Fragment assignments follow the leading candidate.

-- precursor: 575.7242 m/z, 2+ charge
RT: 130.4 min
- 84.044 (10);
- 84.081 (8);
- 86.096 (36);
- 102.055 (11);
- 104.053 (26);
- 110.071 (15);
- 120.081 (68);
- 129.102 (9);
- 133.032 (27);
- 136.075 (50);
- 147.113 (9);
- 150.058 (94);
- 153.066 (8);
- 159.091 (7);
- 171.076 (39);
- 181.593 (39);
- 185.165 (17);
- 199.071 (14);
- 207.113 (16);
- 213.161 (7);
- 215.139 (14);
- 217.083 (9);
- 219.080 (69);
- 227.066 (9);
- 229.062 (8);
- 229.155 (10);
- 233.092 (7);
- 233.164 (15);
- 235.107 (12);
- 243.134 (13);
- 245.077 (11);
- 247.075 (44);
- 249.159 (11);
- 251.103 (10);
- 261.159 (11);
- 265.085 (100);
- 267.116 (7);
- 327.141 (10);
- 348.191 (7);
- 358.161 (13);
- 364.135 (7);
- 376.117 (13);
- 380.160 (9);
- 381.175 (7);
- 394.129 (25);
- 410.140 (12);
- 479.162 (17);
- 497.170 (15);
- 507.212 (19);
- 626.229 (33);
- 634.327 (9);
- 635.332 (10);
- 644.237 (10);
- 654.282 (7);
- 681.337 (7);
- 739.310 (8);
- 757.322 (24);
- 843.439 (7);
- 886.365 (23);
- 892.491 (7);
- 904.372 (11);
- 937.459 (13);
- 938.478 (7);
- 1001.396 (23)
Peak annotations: 150.058 y1, 265.085 y2, 394.129 y3, 507.212 y4, 654.282 y5, 904.372 y7, 247.075 b2, 410.140 b3, 497.170 b4, 644.237 b5, 757.322 b6, 886.365 b7, 1001.396 b8, 376.117 y3-H2O, 229.062 b2-H2O, 479.162 b4-H2O, 626.229 b5-H2O, 739.310 b6-H2O, 219.080 a2, 207.113 internal SF-CO, 215.139 internal LE-CO, 217.083 internal ED-CO, 227.066 internal ED-H2O, 233.092 internal YS-H2O, 233.164 internal FL-CO, 235.107 internal SF, 243.134 internal LE, 245.077 internal ED, 251.103 internal YS, 261.159 internal FL, 348.191 internal SFL, 358.161 internal LED, 84.044 imm. E-H2O, 86.096 imm. L/I, 102.055 imm. E, 104.053 imm. M, 120.081 imm. F, 136.075 imm. Y
Proposed sequence: DMYSFLEDM (0.99)
PTMs: none
Monoisotopic mass: 1149.4358 Da
Mass error: -1.7 ppm
Explained intensity: 74%
Cleavages seen: 7 of 8
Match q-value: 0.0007
Taxon: Homo sapiens
Observed mass: 1149.434 Da
Specificity: one end was not made by the enzyme

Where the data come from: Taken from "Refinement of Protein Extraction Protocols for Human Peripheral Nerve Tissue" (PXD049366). The origin of the sample is Homo sapiens. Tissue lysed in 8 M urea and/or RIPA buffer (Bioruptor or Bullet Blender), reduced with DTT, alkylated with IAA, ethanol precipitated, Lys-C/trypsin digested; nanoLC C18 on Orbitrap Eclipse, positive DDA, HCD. The sample: material: sural nerve tissue, fresh frozen; extract: RIPA buffer then 8 M urea, Bullet Blender; dose: 4700 µg tissue. The digest was prepared with trypsin. Precursors were fragmented using HCD; instrument: Orbitrap Eclipse.